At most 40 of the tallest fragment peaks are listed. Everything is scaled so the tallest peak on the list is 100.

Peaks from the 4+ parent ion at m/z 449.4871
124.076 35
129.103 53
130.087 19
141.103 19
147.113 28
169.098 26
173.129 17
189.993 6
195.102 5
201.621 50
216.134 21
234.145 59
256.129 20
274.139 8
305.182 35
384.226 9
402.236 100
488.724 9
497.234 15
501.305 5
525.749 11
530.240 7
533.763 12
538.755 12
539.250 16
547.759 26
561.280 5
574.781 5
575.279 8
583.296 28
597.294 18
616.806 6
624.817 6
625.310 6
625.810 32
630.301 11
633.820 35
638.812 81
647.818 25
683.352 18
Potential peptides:
- [+27.9949]-NGSQRRHETVTVPASK (0.85)
Formula: C73H123N27O26; Precursor error: +3.4 ppm; Explained intensity: 71%; Backbone bonds with an ion: 8 of 15; Protein's organism: Nitrospira moscoviensis; Neutral mass: 1793.919 Da; Stretches of unproven order: N1-E8
Fragment annotation:
124.076 35 n/a
129.103 53 y1-H2O
130.087 19 y1-NH3
141.103 19 internal-PA-CO
147.113 28 y1
169.098 26 internal-PA
173.129 17 n/a
189.993 6 n/a
195.102 5 n/a
201.621 50 y4++
216.134 21 y2-H2O
234.145 59 y2
256.129 20 internal-PAS
274.139 8 n/a
305.182 35 y3
384.226 9 y4-H2O
402.236 100 y4
488.724 9 b8-NH3++
497.234 15 b8++
501.305 5 y5
525.749 11 n/a
530.240 7 n/a
533.763 12 n/a
538.755 12 b9-H2O++
539.250 16 b9-NH3++
547.759 26 b9++
561.280 5 n/a
574.781 5 n/a
575.279 8 n/a
583.296 28 n/a
597.294 18 b10++
616.806 6 n/a
624.817 6 n/a
625.310 6 n/a
625.810 32 n/a
630.301 11 n/a
633.820 35 n/a
638.812 81 b11-H2O++
647.818 25 b11++
683.352 18 n/a

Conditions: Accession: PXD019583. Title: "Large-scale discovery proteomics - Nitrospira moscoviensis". The origin of the sample is Nitrospira moscoviensis. Sample conditions: strain: M-1; genome: NZ_CP011801.1; material: cells; medium: NOB mineral salts medium with nitrite; setting: membrane bioreactor, steady state; extract: membrane protein fraction (DDM solubilised). Enzyme used for proteolysis: trypsin. Note that the instrument was Q Exactive.